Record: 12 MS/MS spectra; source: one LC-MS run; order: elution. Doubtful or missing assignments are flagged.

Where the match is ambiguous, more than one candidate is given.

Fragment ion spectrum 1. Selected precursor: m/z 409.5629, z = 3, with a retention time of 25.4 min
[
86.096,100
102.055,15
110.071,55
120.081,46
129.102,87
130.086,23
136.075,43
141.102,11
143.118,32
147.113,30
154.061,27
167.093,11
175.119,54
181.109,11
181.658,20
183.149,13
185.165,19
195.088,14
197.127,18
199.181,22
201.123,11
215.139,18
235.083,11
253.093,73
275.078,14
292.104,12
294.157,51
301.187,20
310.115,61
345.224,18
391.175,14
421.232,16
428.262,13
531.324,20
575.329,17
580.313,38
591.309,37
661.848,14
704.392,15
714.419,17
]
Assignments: 147.113 (y1 +K) | 301.187 (y3 +GP) | 714.419 (y6 +D[+57.0215]LK) | 129.102 (y1-H2O) | 130.086 (y1-NH3) | 143.118 (a2) | 86.096 (immonium L/I) | 102.055 (immonium E)
Proposed sequence: LGGGEVD[+57.0215]LKGPK (confidence 25%); or LGGGEVDLK[+57.0215]GPK (confidence 10%)

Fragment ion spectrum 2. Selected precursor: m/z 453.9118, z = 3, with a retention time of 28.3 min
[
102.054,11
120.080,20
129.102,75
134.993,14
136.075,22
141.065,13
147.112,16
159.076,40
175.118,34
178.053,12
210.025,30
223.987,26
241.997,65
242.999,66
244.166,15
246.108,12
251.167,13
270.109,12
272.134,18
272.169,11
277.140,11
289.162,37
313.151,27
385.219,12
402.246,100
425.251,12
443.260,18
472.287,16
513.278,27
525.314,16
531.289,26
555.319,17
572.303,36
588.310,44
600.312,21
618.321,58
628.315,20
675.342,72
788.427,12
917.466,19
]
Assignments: 175.118 (y1 +R) | 289.162 (y2 +N) | 402.246 (y3 +L) | 588.310 (y4 +E[+57.0215]) | 675.342 (y5 +S) | 788.427 (y6 +I) | 917.466 (y7 +E) | 443.260 (b4) | 572.303 (b5 +E) | 272.134 (y2-NH3) | 385.219 (y3-NH3) | 313.151 (b3-NH3) | 425.251 (b4-H2O) | 102.054 (immonium E)
Proposed sequence: NSKIEISE[+57.0215]LNR (confidence 55%)

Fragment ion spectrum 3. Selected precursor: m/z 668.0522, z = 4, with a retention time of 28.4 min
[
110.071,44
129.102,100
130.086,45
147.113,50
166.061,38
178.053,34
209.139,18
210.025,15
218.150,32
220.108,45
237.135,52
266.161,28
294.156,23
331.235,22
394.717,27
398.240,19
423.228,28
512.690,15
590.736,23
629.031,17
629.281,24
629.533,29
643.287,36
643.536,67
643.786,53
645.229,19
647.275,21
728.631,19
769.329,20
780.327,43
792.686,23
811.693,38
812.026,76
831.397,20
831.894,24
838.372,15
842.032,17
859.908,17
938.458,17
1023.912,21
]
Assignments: none
Proposed sequence: no confident match

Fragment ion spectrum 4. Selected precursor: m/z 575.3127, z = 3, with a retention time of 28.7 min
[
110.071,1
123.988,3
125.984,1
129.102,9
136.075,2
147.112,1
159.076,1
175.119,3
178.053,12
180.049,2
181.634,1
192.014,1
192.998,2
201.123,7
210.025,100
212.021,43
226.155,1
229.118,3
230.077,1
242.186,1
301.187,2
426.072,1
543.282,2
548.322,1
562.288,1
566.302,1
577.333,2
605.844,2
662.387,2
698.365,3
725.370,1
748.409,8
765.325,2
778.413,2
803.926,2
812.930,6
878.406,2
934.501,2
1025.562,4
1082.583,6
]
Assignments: 147.112 (y1 +K) | 301.187 (y3 +GP) | 1025.562 (y9) | 1082.583 (y10 +G) | 605.844 (y11++ +K) | 662.387 (y12++ +L) | 748.409 (y14++ +GD) | 812.930 (y15++ +E) | 229.118 (b2 +VE) | 129.102 (y1-H2O) | 226.155 (y2-H2O) | 803.926 (y15-H2O++) | 778.413 (b8-H2O) | 201.123 (a2)
Proposed sequence: VEGDLKGPD[+57.0215]VDIKGPK (confidence 30%); or VEGDLKGPDVD[+57.0215]IKGPK (confidence 30%); or VEGDLKGPDVDIK[+57.0215]GPK (confidence 15%)

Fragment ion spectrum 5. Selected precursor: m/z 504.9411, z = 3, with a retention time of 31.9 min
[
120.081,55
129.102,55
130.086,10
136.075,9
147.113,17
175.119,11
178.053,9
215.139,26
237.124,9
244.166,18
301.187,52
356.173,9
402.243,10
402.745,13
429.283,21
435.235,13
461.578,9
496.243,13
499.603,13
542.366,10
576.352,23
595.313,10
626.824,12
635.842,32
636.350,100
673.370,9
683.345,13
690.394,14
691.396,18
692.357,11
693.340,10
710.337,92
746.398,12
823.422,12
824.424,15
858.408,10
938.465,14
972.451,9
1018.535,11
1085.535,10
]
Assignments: 147.113 (y1 +K) | 244.166 (y2 +P) | 301.187 (y3 +G) | 429.283 (y4 +K) | 542.366 (y5 +L) | 129.102 (y1-H2O) | 130.086 (y1-NH3)
Proposed sequence: [+27.9949]-ISM[+15.9949]PDVGLNLKGPK (confidence 30%); or IS[+27.9949]M[+15.9949]PDVGLNLKGPK (confidence 5%)

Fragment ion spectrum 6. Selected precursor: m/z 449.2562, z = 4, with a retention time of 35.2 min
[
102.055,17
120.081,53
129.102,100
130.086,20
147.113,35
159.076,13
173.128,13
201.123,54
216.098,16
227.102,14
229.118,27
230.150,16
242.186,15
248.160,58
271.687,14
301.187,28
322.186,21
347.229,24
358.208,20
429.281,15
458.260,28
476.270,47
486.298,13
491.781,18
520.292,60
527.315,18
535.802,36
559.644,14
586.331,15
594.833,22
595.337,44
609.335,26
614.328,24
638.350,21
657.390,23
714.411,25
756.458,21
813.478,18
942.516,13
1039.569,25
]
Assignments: 147.113 (y1 +K) | 301.187 (y3 +GP) | 429.281 (y4 +K) | 271.687 (y5++ +I) | 657.390 (y6 +D) | 756.458 (y7 +V) | 942.516 (y8 +E[+57.0215]) | 1039.569 (y9 +P) | 520.292 (y9++) | 229.118 (b2 +VE) | 129.102 (y1-H2O) | 130.086 (y1-NH3) | 638.350 (b6-H2O) | 201.123 (a2) | 102.055 (immonium E)
Proposed sequence: VEGEIKVPE[+57.0215]VDIKGPK (confidence 45%); or VEGEIKVPEVD[+57.0215]IKGPK (confidence 25%)

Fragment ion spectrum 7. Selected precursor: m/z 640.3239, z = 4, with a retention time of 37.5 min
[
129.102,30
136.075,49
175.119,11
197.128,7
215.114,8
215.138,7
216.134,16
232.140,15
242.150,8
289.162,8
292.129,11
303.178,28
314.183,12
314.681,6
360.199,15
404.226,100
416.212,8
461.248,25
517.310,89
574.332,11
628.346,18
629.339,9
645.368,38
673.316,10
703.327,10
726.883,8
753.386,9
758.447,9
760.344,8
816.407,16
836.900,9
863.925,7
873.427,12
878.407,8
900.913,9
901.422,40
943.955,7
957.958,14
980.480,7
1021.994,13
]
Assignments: 175.119 (y1 +R) | 232.140 (y2 +G) | 303.178 (y3 +A) | 404.226 (y4 +T) | 517.310 (y5 +I) | 645.368 (y6 +Q) | 758.447 (y7 +L) | 216.134 (b2 +SK) | 416.212 (b4 +AE) | 673.316 (b6 +AE[+57.0215]) | 760.344 (b7 +S) | 873.427 (b8 +L) | 900.913 (b15++) | 215.114 (y2-NH3) | 628.346 (y6-NH3) | 314.183 (y6-H2O++) | 753.386 (y13-NH3++) | 197.128 (internal IT-H2O) | 215.138 (internal IT) | 242.150 (internal LQ) | 292.129 (internal YQ) | 136.075 (immonium Y)
Proposed sequence: SKAEAE[+57.0215]SLYQSKYEELQITAGR (confidence 50%); or SKAE[+57.0215]AESLYQSKYEELQITAGR (confidence 5%); or SKAEAESLYQSKYEE[+57.0215]LQITAGR (confidence 5%); or SKAEAESLYQSKYE[+57.0215]ELQITAGR (confidence 5%)

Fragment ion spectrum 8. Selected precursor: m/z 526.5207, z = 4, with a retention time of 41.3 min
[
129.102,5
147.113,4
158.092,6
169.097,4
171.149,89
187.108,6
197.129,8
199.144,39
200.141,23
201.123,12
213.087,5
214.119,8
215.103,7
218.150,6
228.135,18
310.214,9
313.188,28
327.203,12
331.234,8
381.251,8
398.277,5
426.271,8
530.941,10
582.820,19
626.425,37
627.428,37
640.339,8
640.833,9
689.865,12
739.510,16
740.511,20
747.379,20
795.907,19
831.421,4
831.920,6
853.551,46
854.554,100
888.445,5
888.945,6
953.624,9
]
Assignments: 147.113 (y1 +K) | 582.820 (y9++) | 640.339 (y10++ +D) | 689.865 (y11++ +V) | 747.379 (y12++ +D) | 795.907 (y13++ +P) | 530.941 (y13+++) | 831.421 (y14++ +A) | 888.445 (y15++ +N) | 215.103 (b2 +VD) | 129.102 (y1-H2O) | 187.108 (a2) | 831.920 (y14++ isotope) | 888.945 (y15++ isotope)
Proposed sequence: VDINAPDVDVRGPDWH[+57.0215]LK (confidence 45%); or VDINAPDVDVRGPD[+57.0215]WHLK (confidence 25%)

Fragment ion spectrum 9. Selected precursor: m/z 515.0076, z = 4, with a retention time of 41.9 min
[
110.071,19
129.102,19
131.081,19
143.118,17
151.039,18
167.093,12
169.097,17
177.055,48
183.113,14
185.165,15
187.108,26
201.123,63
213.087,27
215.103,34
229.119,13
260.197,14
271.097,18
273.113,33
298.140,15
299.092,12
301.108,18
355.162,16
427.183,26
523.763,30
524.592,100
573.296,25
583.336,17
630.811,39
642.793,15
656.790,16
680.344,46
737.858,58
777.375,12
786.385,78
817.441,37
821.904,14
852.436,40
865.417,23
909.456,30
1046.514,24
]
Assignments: 260.197 (y2 +LK) | 583.336 (y4 +WH) | 852.436 (y6 +PD[+57.0215]) | 909.456 (y7 +G) | 1046.514 (y8 +H) | 523.763 (y8++) | 573.296 (y9++ +V) | 630.811 (y10++ +D) | 680.344 (y11++ +V) | 786.385 (y13++ +PD) | 524.592 (y13+++) | 821.904 (y14++ +A) | 865.417 (y15++ +S) | 215.103 (b2 +VD) | 129.102 (y1-H2O) | 777.375 (y13-H2O++) | 187.108 (a2) | 169.097 (internal AP) | 183.113 (internal IS-H2O) | 201.123 (internal IS) | 213.087 (internal PD) | 229.119 (internal DI) | 427.183 (internal PDVD) | 110.071 (immonium H)
Proposed sequence: VDISAPDVDVHGPD[+57.0215]WHLK (confidence 55%); or VDISAPDVDVH[+57.0215]GPDWHLK (confidence 10%); or VDISAPDVDVHGPDWH[+57.0215]LK (confidence 5%)

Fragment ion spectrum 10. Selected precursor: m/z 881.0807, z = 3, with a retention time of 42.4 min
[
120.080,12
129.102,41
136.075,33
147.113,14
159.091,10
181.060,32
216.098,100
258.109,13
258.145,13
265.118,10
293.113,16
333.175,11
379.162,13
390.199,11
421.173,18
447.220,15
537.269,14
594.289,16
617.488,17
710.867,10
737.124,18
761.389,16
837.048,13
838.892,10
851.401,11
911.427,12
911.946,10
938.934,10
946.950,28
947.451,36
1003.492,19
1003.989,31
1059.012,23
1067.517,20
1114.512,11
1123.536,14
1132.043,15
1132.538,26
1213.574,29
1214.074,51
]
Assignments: 147.113 (y1 +K) | 333.175 (y2 +E[+57.0215]) | 447.220 (y3 +N) | 594.289 (y4 +F) | 851.401 (y6 +AW) | 911.427 (y14++) | 946.950 (y15++ +A) | 1003.492 (y16++ +L) | 1067.517 (y17++ +Q) | 1132.043 (y18++ +E) | 1213.574 (y19++ +Y) | 216.098 (b2 +SQ) | 379.162 (b3 +Y) | 129.102 (y1-H2O) | 1059.012 (y17-NH3++) | 1123.536 (y18-NH3++) | 258.109 (internal EQ) | 265.118 (internal YE-CO) | 293.113 (internal YE) | 421.173 (internal QYE) | 120.080 (immonium F) | 136.075 (immonium Y) | 159.091 (immonium W) | 947.451 (y15++ isotope) | 1003.989 (y16++ isotope) | 1132.538 (y18++ isotope) | 1214.074 (y19++ isotope)
Proposed sequence: SQYEQLAEQNRKDAEAWFNE[+57.0215]K (confidence 75%)

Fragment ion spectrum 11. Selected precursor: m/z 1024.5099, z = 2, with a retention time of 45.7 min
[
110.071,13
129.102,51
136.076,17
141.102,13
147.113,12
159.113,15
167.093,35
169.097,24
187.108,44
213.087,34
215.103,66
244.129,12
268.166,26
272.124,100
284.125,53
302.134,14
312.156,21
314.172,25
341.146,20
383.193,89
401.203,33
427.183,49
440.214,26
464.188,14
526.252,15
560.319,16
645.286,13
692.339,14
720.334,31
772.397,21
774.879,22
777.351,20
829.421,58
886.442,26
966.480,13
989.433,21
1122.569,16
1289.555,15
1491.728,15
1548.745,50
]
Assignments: 147.113 (y1 +K) | 560.319 (y4 +WNL) | 772.397 (y6 +PD) | 829.421 (y7 +G) | 966.480 (y8 +H) | 1548.745 (y13) | 774.879 (y13++) | 215.103 (b2 +VD) | 314.172 (b3 +V) | 401.203 (b4 +S) | 129.102 (y1-H2O) | 383.193 (b4-H2O) | 187.108 (a2) | 284.125 (internal DVS-H2O) | 302.134 (internal DVS) | 312.156 (internal VPD) | 720.334 (internal PDVD[+57.0215]VH) | 110.071 (immonium H)
Proposed sequence: VDVSVPDVD[+57.0215]VHGPDWNLK (confidence 15%); or VDVSVPD[+57.0215]VDVHGPDWNLK (confidence 15%); or VDVSVPDVDVH[+57.0215]GPDWNLK (confidence 15%); or VDVSVPDVDVHGPD[+57.0215]WNLK (confidence 10%)

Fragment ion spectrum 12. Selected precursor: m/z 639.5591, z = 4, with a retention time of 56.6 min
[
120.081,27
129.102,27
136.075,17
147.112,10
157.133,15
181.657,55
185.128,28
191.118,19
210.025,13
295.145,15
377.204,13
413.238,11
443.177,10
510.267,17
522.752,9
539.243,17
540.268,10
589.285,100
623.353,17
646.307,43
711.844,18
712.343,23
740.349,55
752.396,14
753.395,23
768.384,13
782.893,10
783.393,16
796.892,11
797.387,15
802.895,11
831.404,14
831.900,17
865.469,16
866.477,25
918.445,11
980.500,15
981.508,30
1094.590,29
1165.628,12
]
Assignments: none
Proposed sequence: no reliable match

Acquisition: This one is from Mus musculus. The sample: material: keratinocytes; genotype: Cre-inducible TurboID-MAP3K1 transgenic. Protein digestion was performed with trypsin. The fragmentation method was HCD, and the measurements were made on Orbitrap Eclipse.